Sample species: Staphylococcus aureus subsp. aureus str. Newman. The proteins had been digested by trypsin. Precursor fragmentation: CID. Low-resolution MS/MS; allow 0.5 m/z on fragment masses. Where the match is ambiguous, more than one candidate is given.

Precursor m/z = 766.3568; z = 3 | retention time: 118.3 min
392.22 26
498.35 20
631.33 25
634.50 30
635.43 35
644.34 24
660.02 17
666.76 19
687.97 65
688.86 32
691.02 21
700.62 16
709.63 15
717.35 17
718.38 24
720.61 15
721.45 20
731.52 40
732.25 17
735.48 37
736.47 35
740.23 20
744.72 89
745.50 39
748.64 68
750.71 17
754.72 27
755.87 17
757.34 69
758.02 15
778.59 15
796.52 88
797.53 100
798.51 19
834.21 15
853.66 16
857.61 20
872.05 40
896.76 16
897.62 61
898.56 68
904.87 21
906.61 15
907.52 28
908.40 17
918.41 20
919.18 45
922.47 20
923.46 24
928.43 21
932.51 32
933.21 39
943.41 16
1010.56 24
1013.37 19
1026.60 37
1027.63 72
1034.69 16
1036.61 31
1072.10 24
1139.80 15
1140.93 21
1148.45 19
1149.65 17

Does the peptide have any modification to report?
Yes, record a heavy SILAC label on K19.

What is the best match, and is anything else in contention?
TMNNEMSDPQIEEFYTIVK[Label:13C(6)15N(2)]
Match confidence: 0.99

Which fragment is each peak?
631.33	y5 or b11(2+)
687.97	y11(2+)
721.45	b6
778.59	y6
834.21	b14(2+)
907.52	y7
908.40	y7 iso1
919.18	y15(2+)
923.46	b8
1036.61	y8
1072.10	b18(2+)
1148.45	b10

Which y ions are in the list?
y6, y7, y8, y11 and y15.

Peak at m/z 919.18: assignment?
That peak, m/z 919.18, is y15(2+): the last 15 residues (EMSDPQIEEFYTIVK), charge 2+.

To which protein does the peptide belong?
DEAD-box ATP-dependent RNA helicase CshA (cshA, Q99SH6), residues 205 to 223.

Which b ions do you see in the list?
b6, b8, b10, b14 and b18.